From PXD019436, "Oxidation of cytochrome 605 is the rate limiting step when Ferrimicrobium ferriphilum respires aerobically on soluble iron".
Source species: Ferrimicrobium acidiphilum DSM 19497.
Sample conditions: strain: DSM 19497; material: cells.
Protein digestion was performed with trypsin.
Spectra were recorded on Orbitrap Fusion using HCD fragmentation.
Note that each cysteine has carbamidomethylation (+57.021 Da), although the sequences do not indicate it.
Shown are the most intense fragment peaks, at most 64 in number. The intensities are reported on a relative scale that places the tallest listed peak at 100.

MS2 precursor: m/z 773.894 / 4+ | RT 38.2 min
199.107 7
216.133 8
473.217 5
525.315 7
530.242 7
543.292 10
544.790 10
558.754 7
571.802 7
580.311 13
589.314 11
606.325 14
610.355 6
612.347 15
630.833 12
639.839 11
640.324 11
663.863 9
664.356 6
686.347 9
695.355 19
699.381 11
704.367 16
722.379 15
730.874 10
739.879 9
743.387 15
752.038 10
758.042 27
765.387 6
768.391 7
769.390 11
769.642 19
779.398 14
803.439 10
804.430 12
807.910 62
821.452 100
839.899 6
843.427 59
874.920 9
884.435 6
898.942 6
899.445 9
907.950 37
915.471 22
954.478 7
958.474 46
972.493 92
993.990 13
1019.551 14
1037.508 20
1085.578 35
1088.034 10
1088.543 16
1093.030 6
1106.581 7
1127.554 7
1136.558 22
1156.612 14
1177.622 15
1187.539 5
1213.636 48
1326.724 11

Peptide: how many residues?
32 residues long.

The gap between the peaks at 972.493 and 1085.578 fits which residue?
Spacing 113.085 -> leucine or isoleucine (L/I), residue mass 113.084.

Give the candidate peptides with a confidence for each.
1) SKPNPPTVPTSATQ[Deamidated]AGCALGALGATMSGHLAK, very strong, 98%

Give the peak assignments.
* 199.11 = b2-NH3
* 216.13 = b2
* 525.32 = y5
* 543.29 = y11^2+
* 544.79 = b11-H2O^2+
* 580.31 = b12-H2O^2+
* 589.31 = b12^2+
* 606.33 = int(PNPPTV)
* 612.35 = y6
* 630.83 = b13-H2O^2+
* 639.84 = b13^2+
* 663.86 = y14^2+
* 695.36 = b14-H2O^2+
* 699.38 = y15^2+
* 722.38 = b7
* 730.87 = b15-H2O^2+
* 739.88 = b15^2+
* 743.39 = y7
* 758.04 = y24^3+
* 768.39 = b16^2+
* 769.39 = precursor-H2O^4+
* 769.64 = precursor-NH3^4+
* 779.40 = y16^2+
* 803.44 = b8-H2O
* 804.43 = b8-NH3
* 807.91 = y17^2+
* 821.45 = b8
* 843.43 = y18^2+
* 874.92 = b18-H2O^2+
* 898.94 = y19-H2O^2+
* 899.45 = y19-H2O^2+ iso1
* 907.95 = y19^2+
* 915.47 = y9
* 954.48 = y10-H2O
* 958.47 = y20^2+
* 972.49 = y10
* 993.99 = y21^2+
* 1019.55 = b10
* 1037.51 = y22^2+
* 1085.58 = y11
* 1088.03 = y23^2+
* 1088.54 = y23^2+ iso1
* 1106.58 = b11
* 1127.55 = y24-H2O^2+
* 1136.56 = y24^2+
* 1156.61 = y12
* 1177.62 = b12
* 1213.64 = y13
* 1326.72 = y14

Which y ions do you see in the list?
y5, y6, y7, y9, y10, y11, y12, y13, y14, y15, y16, y17, y18, y19, y20, y21, y22, y23 and y24.

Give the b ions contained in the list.
b2, b7, b8, b10, b11, b12, b13, b15 and b16.

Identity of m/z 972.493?
It is y10 at m/z 972.493: the last 10 residues (GATMSGHLAK), charge 1+.

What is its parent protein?
Uncharacterized protein (FEAC_24340, A0A0D8FRA0), residues 49 to 80.